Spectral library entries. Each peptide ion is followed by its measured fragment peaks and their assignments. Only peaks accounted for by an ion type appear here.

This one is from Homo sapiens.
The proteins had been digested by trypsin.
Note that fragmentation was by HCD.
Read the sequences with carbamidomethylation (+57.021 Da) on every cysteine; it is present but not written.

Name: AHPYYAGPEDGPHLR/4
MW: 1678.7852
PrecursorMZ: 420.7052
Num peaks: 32
110.072 22 Imm-H
127.087 25 int(GP-CO)
136.077 62 Imm-Y
155.082 18 int(GP)
175.120 28 y1
181.110 6 a2
199.109 18 int(PE-CO)
209.105 42 b2
213.136 7 y3(2+)
227.104 15 int(PE)
233.129 29 int(PY-CO)
235.121 9 int(HP)
261.124 20 int(PY)
261.662 8 y4(2+)
288.204 28 y2
290.173 21 y5(2+)
307.492 14 y8(3+)
342.132 12 int(PED)
403.204 26 y7-H2O(2+)
424.189 21 int(PYY)
425.264 16 y3
441.227 10 a4
460.736 25 y8(2+)
469.222 19 b4
489.246 9 y9(2+)
522.318 22 y4
579.339 100 y5
604.291 11 a5
632.287 34 b5
694.366 46 y6
805.393 8 y7-H2O
823.407 25 y7
Conf.: 99%

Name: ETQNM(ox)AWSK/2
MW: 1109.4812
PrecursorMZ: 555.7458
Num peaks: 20
129.102 30 y1-H2O
147.113 33 y1
203.102 10 a2
213.086 21 b2-H2O
231.097 9 b2
234.144 100 y2
341.145 20 b3-H2O
420.224 41 y3
431.694 9 y7-H2O(2+)
432.194 20 y7-NH3(2+)
440.701 37 y7(2+)
455.190 33 b4-H2O
491.265 45 y4
546.743 22 p-H2O(2+)
602.222 43 b5-H2O
638.291 26 y5
673.260 22 b6-H2O
688.338 17 y6-CH4SO
752.337 71 y6
880.396 23 y7
Conf.: 99%

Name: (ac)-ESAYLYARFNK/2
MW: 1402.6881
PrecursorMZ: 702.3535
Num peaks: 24
102.055 26 Imm-E
120.081 11 Imm-F
129.102 27 y1-H2O
130.086 14 y1-NH3
136.076 74 Imm-Y
144.065 15 a1
147.113 36 y1
231.098 24 a2
241.082 32 b2-H2O
259.092 40 b2
261.157 10 y2
302.135 10 a3
312.121 52 b3-H2O
330.130 68 b3
493.195 12 b4
537.793 17 y8(2+)
564.331 12 y4
635.369 38 y5
693.351 20 p-H2O(2+)
781.398 14 y6-NH3
798.427 100 y6
911.511 84 y7
1074.572 65 y8
1145.609 32 y9
Conf.: 99%